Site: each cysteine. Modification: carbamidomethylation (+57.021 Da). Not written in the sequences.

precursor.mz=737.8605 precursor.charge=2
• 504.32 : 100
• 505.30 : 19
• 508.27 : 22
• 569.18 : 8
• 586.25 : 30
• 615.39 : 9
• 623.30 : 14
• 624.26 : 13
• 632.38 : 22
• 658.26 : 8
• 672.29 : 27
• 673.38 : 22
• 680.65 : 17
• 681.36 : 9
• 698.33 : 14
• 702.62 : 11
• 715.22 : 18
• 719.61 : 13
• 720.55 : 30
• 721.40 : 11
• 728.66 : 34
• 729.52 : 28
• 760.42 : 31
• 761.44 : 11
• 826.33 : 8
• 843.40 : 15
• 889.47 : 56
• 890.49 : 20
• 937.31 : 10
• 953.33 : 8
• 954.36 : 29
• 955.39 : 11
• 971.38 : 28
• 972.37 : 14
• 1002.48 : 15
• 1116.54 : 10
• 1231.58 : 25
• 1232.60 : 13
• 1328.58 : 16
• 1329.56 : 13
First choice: NEDNLEQQPFLK
Chance of being right: 99%
Calculated mass: 1473.7100 Da
Share of listed intensity explained: 71%
Cleavages seen: 8 of 11
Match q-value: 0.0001
Neutral mass: 1473.706 Da
Annotation: 504.32 is y4, 889.47 is y7, 728.66 is p-H2O 2+, 760.42 is y6, 586.25 is b5, 954.36 is b8-NH3, 971.38 is b8, 1231.58 is y10, 632.38 is y5, 890.49 is y7 13C, 505.30 is y4 13C, 715.22 is b6, 1328.58 is b11, 1002.48 is y8, 843.40 is b7, 698.33 is b6-NH3, 972.37 is b8 13C, 1329.56 is b11 13C, 1232.60 is y10 13C, 761.44 is y6 13C, 955.39 is b8-NH3 13C, 1116.54 is y9, 615.39 is y5-NH3, 826.33 is b7-NH3, 953.33 is b8-H2O, 569.18 is b5-NH3

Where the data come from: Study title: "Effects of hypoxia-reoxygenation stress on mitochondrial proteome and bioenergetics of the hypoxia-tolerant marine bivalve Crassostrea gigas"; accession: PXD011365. Organism of origin: Magallana gigas. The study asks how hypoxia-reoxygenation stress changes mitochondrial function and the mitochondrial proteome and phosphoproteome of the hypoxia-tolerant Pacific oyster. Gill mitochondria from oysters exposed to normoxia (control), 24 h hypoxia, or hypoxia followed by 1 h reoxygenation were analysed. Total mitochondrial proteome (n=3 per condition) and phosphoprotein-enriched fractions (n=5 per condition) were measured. Recorded for this sample: material: gill mitochondria; extract: phosphoprotein-enriched mitochondrial proteins. Peptides were generated by digestion with trypsin. Peptides were fragmented with CID. Fragment m/z values are accurate only to about 0.5.